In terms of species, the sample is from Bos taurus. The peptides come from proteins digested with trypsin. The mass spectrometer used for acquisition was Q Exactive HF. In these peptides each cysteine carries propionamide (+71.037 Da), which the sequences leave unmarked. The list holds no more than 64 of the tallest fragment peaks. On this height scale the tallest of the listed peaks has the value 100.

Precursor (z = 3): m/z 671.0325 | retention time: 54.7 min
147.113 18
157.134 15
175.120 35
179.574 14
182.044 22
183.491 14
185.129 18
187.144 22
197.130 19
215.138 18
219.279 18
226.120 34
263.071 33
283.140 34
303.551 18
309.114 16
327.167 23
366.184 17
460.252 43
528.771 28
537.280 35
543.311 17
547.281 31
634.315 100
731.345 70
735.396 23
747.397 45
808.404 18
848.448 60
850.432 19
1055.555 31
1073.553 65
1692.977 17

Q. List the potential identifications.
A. LTLNTPGQLPQTLSSPSTR
Confidence: near certain, 99%
Other candidates: none close

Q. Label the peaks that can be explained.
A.
m/z 175.120: y1+
m/z 460.252: y4+
m/z 547.281: y5+
m/z 634.315: y6+
m/z 747.397: y7+
m/z 848.448: y8+
m/z 1073.553: y10+
m/z 537.280: y10++
m/z 215.138: b2+
m/z 543.311: b5+
m/z 1055.555: y10-H2O+
m/z 528.771: y10-NH3++
m/z 197.130: b2-H2O+
m/z 187.144: a2+
m/z 226.120: internal-PQ
m/z 283.140: internal-PGQ
m/z 327.167: internal-PQT

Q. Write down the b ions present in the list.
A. b2 and b5.